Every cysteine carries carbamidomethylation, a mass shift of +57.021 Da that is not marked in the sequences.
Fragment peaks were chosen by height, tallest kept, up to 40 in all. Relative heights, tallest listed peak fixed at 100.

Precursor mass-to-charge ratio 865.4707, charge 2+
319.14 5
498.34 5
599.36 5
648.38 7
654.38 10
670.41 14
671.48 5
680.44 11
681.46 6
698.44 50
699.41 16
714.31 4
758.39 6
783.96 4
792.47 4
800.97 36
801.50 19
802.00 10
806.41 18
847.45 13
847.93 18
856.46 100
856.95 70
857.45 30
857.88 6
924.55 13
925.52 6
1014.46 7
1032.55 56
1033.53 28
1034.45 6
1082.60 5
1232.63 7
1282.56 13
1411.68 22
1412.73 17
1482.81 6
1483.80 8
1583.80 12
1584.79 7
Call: ERLVTVPEGTSLEATK [99%]
Formula: C74H128N20O27; Bond coverage: 10 of 15; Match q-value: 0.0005; Protein match: Inosine-5'-monophosphate dehydrogenase (guaB, A0A1E7YKA4); Species: Acidithiobacillus caldus; Observed mass: 1728.927 Da; Residues the ladder does not order: R2-V4, P7-E8, G9-T10, S11-L12
Peak annotations:
mz,ion
319.14,y3
498.34,b4
599.36,b5
648.38,y6
670.41,a6
680.44,b6-H2O
698.44,b6
699.41,b6 iso1
800.97,y15^2+
806.41,y8
856.46,precursor-H2O^2+
924.55,b8
925.52,b8 iso1
1014.46,y10-H2O
1032.55,y10
1033.53,y10 iso1
1082.60,b10
1232.63,y12
1282.56,b12
1411.68,b13
1412.73,b13 iso1
1482.81,b14
1583.80,b15
1584.79,b15 iso1

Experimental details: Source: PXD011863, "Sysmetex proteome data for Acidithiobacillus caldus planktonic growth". Origin (species): Acidithiobacillus caldus. The sample: material: planktonic cells. Digestion: trypsin. Spectrometer: LTQ Orbitrap Elite. Fragments were measured at unit resolution, so match them within 0.5 m/z.